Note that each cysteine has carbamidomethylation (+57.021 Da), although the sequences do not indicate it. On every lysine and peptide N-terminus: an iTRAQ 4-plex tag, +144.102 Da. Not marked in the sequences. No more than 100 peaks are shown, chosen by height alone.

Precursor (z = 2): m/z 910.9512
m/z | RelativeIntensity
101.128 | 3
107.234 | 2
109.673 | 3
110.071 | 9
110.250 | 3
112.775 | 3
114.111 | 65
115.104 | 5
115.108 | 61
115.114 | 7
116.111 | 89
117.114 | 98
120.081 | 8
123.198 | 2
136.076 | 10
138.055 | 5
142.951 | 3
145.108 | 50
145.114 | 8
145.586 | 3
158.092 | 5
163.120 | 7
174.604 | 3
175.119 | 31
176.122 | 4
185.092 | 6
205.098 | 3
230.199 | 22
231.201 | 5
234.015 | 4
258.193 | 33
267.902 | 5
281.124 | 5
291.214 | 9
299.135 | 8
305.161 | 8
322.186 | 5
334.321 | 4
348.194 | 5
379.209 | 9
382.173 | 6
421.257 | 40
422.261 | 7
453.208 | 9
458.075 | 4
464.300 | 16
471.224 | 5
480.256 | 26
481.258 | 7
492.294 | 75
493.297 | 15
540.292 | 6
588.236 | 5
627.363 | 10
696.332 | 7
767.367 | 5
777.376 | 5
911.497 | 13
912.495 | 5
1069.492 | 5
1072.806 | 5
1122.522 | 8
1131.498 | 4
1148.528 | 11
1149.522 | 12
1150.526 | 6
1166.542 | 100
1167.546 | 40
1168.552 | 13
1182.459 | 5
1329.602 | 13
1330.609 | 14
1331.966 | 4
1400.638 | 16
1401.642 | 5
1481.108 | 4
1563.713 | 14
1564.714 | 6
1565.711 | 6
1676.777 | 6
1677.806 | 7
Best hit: IYAYPSNTASETGFR, probability 0.99
PTMs: only the fixed ones
Residues the ladder does not order: S6-T8, S10-E11
Peak assignments: 114.11 -> reporter | 115.10 -> reporter | 115.11 -> reporter | 115.11 -> reporter | 116.11 -> reporter | 117.11 -> reporter | 120.08 -> F immonium | 136.08 -> Y immonium | 145.11 -> intact tag | 158.09 -> y1-NH3+ | 175.12 -> y1+ | 176.12 -> y1+ isotope | 185.09 -> internal PS | 205.10 -> internal GF | 230.20 -> a1+ | 231.20 -> a1+ isotope | 258.19 -> b1+ | 281.12 -> internal PSN-H2O | 299.14 -> internal PSN | 305.16 -> y2-NH3+ | 322.19 -> y2+ | 379.21 -> y3+ | 421.26 -> b2+ | 422.26 -> b2+ isotope | 464.30 -> a3+ | 480.26 -> y4+ | 481.26 -> y4+ isotope | 492.29 -> b3+ | 493.30 -> b3+ isotope | 696.33 -> y6+ | 767.37 -> y7+ | 1069.49 -> y10+ | 1148.53 -> y11-H2O+ | 1149.52 -> y11-NH3+ | 1150.53 -> y11-NH3+ isotope | 1166.54 -> y11+ | 1167.55 -> y11+ isotope | 1168.55 -> y11+ 2nd isotope | 1329.60 -> y12+ | 1330.61 -> y12+ isotope | 1400.64 -> y13+ | 1401.64 -> y13+ isotope | 1563.71 -> y14+ | 1564.71 -> y14+ isotope | 1565.71 -> y14+ 2nd isotope

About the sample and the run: Sample organism: Mus musculus. The peptides result from digestion with trypsin. The instrument was Q Exactive.